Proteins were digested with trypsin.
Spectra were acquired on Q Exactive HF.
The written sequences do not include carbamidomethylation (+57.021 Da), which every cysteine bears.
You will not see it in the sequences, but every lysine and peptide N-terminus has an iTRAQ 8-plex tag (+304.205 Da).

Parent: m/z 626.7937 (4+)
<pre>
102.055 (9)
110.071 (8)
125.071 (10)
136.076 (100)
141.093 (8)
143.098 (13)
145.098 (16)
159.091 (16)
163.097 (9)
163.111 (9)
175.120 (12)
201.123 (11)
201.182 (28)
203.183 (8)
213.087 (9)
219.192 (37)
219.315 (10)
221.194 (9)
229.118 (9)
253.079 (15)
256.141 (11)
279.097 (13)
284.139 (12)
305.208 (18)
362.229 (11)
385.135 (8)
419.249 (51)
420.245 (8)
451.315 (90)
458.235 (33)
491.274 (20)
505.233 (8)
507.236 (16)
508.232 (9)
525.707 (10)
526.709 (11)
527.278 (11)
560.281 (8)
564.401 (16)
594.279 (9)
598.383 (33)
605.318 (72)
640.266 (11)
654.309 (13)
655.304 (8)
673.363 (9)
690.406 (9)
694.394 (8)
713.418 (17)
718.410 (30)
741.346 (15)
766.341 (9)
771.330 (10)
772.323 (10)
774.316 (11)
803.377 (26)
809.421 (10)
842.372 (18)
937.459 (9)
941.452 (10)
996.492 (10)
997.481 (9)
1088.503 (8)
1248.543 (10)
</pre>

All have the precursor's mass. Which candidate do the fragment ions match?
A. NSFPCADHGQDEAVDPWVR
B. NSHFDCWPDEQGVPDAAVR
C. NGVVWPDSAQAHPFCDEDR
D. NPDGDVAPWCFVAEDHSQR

Answer: D

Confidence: 0.99
Peak identities: 419.249: b1+, 803.377: b5+, 842.372: y7+, 159.091: imm W, 175.120: y1+, 527.278: y4+, 941.452: y8+, 1248.543: y10+, 771.330: y6+, 766.341: y12++, 102.055: imm E, 110.071: imm H, 1088.503: y9+